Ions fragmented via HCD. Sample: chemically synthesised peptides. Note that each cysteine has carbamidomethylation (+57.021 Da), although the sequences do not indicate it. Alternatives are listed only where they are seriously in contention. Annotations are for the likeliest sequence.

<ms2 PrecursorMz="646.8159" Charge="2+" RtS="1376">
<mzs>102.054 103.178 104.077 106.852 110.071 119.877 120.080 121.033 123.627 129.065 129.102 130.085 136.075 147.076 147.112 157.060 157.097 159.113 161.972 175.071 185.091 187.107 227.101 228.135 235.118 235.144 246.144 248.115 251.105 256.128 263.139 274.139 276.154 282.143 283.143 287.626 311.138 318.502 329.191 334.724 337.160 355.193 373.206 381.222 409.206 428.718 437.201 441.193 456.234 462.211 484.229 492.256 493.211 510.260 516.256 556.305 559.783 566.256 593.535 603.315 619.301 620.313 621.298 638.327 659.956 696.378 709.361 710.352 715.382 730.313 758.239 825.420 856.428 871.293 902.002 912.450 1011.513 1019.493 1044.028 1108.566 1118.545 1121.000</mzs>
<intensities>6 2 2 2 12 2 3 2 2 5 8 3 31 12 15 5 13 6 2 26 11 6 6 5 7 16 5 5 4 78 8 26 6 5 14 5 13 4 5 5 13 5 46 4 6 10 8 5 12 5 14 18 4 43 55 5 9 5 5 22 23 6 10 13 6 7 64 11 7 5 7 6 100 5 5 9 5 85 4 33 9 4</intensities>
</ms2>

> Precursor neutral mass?
By the relation M = (m/z − 1.00728) × 2, M is 1291.617 Da.

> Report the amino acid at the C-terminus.
K, that is, lysine.

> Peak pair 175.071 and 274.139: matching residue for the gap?
Taking the difference yields 99.068, in agreement with valine (V), residue mass 99.068.

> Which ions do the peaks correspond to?
102.054: imm. E; 110.071: imm. H; 120.080: imm. F; 129.102: y(1)-H2O+; 130.085: y(1)-NH3+; 136.075: imm. Y; 147.076: a(2)+; 147.112: y(1)+; 157.060: b(2)-H2O+; 159.113: internal SV-CO; 175.071: b(2)+; 187.107: internal SV; 227.101: internal PE; 235.118: internal HP; 235.144: internal VY-CO; 246.144: a(3)+; 256.128: b(3)-H2O+; 263.139: internal VY; 274.139: b(3)+; 276.154: y(2)+; 283.143: internal YF-CO; 311.138: internal YF; 337.160: internal AQH; 355.193: y(3)-H2O+; 373.206: y(3)+; 409.206: a(4)+; 428.718: y(7)++; 437.201: b(4)+; 484.229: internal FAQH; 492.256: y(4)-H2O+; 510.260: y(4)+; 559.783: y(9)++; 566.256: b(5)-H2O+; 620.313: y(5)-H2O+; 621.298: y(5)-NH3+; 638.327: y(5)+; 709.361: y(6)+; 856.428: y(7)+; 1019.493: y(8)+

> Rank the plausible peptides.
- SSVYFAQHPEK - 0.99

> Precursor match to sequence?
The calculated value is m/z 646.8171, and the resulting error is -1.9 ppm.

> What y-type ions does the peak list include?
y1, y2, y3, y4, y5, y6, y7, y8 and y9.

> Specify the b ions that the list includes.
b2, b3 and b4.

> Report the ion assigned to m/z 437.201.
Assignment for m/z 437.201: b(4)+, i.e. the first 4 residues (SSVY), charge 1+.